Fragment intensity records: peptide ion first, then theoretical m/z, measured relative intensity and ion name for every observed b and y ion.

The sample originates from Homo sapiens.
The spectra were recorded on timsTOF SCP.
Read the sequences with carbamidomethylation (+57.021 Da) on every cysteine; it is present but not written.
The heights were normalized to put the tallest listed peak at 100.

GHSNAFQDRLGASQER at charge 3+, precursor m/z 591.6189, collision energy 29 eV
```
282.120[19] [b3]
432.220[20] [y3]
458.752[34] [y8++]
467.200[23] [b5]
507.231[21] [b9++]
516.265[40] [y9++]
519.252[19] [y4]
580.294[21] [y10++]
590.289[36] [y5]
592.284[42] [b11++]
627.802[15] [b12++]
647.311[17] [y6]
653.829[45] [y11++]
689.347[46] [y12++]
746.369[50] [y13++]
760.395[15] [y7]
789.885[100] [y14++]
799.869[37] [b15++]
916.496[19] [y8]
```

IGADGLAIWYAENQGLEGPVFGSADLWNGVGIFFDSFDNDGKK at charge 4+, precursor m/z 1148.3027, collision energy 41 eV
```
357.177[100] [b4]
1166.548[87] [y21++]
1260.626[81] [b12]
```

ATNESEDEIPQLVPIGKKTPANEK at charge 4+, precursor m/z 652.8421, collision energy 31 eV
```
390.198[81] [y3]
416.178[55] [b4]
558.288[40] [y5]
591.846[100] [y11++]
641.380[63] [y12++]
697.922[86] [y13++]
747.279[68] [b7]
761.951[91] [y14++]
787.431[55] [y7]
810.478[77] [y15++]
876.322[56] [b8]
989.406[37] [b9]
1085.631[47] [y10]
1182.684[37] [y11]
```

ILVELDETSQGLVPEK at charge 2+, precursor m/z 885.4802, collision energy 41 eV
```
373.208[100] [y3]
455.286[61] [b4]
472.277[20] [y4]
568.370[81] [b5]
683.397[30] [b6]
```

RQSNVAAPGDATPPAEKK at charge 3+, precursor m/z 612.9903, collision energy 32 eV
```
275.208[52] [y2]
328.677[52] [b6++]
486.242[37] [b4]
555.793[69] [y11++]
572.340[51] [y5]
585.310[74] [b5]
656.347[47] [b6]
669.393[100] [y6]
727.385[27] [b7]
770.441[76] [y7]
1013.526[70] [y10]
1110.579[21] [y11]
1168.571[84] [b12]
```